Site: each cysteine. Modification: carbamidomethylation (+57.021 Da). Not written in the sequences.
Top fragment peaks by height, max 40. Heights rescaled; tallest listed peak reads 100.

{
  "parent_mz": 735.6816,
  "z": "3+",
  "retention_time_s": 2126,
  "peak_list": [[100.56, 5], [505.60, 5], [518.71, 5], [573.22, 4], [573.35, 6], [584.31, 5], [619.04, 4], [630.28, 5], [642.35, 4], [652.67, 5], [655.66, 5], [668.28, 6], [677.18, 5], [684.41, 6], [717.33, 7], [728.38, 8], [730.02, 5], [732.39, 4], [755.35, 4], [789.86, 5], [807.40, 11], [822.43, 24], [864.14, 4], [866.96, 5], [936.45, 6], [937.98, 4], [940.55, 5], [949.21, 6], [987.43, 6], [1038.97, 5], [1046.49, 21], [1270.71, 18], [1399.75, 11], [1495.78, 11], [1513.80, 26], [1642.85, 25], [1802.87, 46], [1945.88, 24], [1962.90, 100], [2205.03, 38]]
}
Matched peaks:
573.35 y4
1270.71 y10
1399.75 y11 +E
1513.80 y12 +N
1642.85 y13 +E
1802.87 y14 +C
1962.90 y15 +C
1495.78 y12-H2O
1945.88 y15-NH3
2205.03 p
Putative peptide: LECCENEVENIIEEIRR (99%)
Modified residues: only the fixed ones
Chemical formula: C89H149N27O34S2
Theoretical neutral mass: 2204.0202 Da
Matched intensity: 61%
Cleavages seen: 7 of 16
Protein's organism: Mus musculus
Stretches of unproven order: L1-E2, V8-E13, E14-R17

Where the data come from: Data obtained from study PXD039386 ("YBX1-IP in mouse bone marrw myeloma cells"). The material is from Mus musculus. Sample conditions: material: bone marrow myeloma cells; treatment: immunoprecipitation with anti-YBX1 antibody; extract: YBX1 immunoprecipitate, in-gel trypsin digest. Digest: trypsin. Instrument: Q Exactive HF, CID.